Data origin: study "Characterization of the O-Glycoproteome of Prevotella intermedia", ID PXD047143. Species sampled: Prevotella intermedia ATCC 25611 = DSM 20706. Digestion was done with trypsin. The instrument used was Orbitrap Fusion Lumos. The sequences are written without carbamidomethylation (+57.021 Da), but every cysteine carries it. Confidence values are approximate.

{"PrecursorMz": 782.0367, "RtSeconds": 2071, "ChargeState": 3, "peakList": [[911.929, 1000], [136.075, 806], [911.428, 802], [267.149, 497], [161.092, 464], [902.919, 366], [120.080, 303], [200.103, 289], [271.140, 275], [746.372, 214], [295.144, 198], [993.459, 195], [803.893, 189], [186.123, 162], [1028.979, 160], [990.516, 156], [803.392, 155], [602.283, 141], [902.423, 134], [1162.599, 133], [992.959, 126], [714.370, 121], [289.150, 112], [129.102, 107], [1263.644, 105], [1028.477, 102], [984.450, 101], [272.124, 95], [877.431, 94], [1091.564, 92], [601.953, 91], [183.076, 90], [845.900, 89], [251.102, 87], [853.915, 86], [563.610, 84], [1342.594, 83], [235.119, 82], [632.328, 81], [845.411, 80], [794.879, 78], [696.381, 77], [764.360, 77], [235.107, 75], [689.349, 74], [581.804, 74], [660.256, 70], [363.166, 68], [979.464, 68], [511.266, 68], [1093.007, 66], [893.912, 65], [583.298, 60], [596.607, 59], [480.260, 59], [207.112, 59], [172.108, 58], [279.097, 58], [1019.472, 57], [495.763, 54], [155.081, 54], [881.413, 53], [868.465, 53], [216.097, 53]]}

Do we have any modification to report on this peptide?
No, there is none to report.

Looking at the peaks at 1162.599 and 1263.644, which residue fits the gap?
Gap of 101.045 observed, consistent with residue mass 101.048 for threonine (T).

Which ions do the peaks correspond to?
m/z 161.09: y2 +AA
m/z 289.15: y3 +Q
m/z 295.14: b2 +FF
m/z 480.26: b4 +GK
m/z 714.37: b6 +PH
m/z 877.43: b7 +Y
m/z 990.52: b8 +L
m/z 495.76: b8 2+
m/z 1091.56: b9 +T
m/z 1162.60: b10 +A
m/z 581.80: b10 2+
m/z 1263.64: b11 +T
m/z 632.33: b11 2+
m/z 689.35: b13 2+ +GG
m/z 746.37: b14 2+ +N
m/z 803.39: b15 2+ +N
m/z 853.92: b16 2+ +T
m/z 911.43: b17 2+ +D
m/z 992.96: b18 2+ +Y
m/z 1028.48: b19 2+ +A
m/z 271.14: y3-H2O
m/z 272.12: y3-NH3
m/z 794.88: b15-NH3 2+
m/z 902.42: b17-H2O 2+
m/z 902.92: b17-NH3 2+
m/z 984.45: b18-NH3 2+
m/z 1019.47: b19-H2O 2+
m/z 267.15: a2
m/z 172.11: internal AQ-CO
m/z 186.12: internal GK
m/z 200.10: internal AQ
m/z 207.11: internal YA-CO
m/z 216.10: internal NT
m/z 235.11: internal YA
m/z 235.12: internal PH
m/z 251.10: internal DY-CO
m/z 279.10: internal DY
m/z 363.17: internal YAQ
m/z 511.27: internal PHYL
m/z 120.08: Imm-F
m/z 136.08: Imm-Y
m/z 803.89: b15 2+ M+1
m/z 911.93: b17 2+ M+1
m/z 993.46: b18 2+ M+1
m/z 1028.98: b19 2+ M+1

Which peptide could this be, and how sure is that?
FFGKPHYLTATGGNNTDYAQAA (prob. 99%)

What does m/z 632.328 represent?
m/z 632.328 = b11 2+; the first 11 residues (FFGKPHYLTAT), charge 2+.

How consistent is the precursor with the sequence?
The expected m/z is 782.0379, making the error -1.6 ppm.

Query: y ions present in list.
y2 and y3.